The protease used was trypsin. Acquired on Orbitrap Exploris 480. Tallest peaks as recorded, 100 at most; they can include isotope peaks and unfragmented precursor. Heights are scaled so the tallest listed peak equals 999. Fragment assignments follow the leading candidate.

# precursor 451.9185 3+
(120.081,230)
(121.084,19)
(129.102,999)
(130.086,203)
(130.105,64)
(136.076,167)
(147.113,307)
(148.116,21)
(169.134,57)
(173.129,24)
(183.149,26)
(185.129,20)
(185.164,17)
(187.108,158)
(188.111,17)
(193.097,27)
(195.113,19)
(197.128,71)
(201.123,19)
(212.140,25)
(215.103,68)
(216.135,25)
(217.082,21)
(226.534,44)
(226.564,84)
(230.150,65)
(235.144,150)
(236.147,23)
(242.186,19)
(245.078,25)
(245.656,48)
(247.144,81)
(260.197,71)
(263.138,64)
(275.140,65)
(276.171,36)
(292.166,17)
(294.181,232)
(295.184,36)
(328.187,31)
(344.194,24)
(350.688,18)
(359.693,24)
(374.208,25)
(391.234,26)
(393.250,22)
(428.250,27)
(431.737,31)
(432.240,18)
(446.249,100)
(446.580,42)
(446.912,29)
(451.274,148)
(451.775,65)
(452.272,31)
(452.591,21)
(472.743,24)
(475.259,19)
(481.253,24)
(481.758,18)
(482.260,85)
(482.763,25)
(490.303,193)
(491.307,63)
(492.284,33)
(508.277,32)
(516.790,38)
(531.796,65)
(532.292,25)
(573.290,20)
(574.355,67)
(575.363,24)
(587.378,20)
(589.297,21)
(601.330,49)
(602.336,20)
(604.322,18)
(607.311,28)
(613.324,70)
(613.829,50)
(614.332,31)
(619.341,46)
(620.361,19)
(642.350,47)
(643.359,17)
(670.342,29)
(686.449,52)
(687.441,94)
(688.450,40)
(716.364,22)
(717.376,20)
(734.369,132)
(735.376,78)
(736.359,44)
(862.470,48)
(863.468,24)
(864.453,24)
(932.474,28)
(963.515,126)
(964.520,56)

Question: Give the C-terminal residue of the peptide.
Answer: K, lysine.

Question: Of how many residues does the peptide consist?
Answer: Residues: 11.

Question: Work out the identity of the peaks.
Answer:
ion	m/z
F immonium	120.081
F immonium iso1	121.084
y1-18	129.102
y1-17	130.086
y1-18 iso1	130.105
Y immonium	136.076
y1	147.113
y1 iso1	148.116
int VT-28	173.129
y3^2+	197.128
int VT	201.123
int TK-18	212.140
int DE-28	217.082
int TK	230.150
int YV-28	235.144
int YV-28 iso1	236.147
int DE	245.078
y4^2+	245.656
int VF	247.144
int YV	263.138
b2-17	275.140
y2-18	276.171
b2	292.166
y2	294.181
y2 iso1	295.184
b6-17^2+	359.693
b3-17	374.208
b3	391.234
y3	393.250
y7^2+	431.737
y7^2+ iso1	432.240
p-17^3+	446.249
p-17^3+ iso1	446.580
p-17^3+ iso2	446.912
b8-17^2+	472.743
b4-17	475.259
b8^2+	481.253
b8^2+ iso1	481.758
y8^2+	482.260
y8^2+ iso1	482.763
y4	490.303
y4 iso1	491.307
b4	492.284
y9^2+	531.796
y5-18	601.330
y5-18 iso1	602.336
b10^2+	604.322
y10^2+	613.324
y10^2+ iso1	613.829
y10^2+ iso2	614.332
y5	619.341
y6-18	716.364
y6	734.369
y6 iso1	735.376
y7	862.470
y7 iso1	863.468
b7	864.453
y8	963.515
y8 iso1	964.520

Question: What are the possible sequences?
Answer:
#1 KYVTKDEPVFK (confidence 0.99)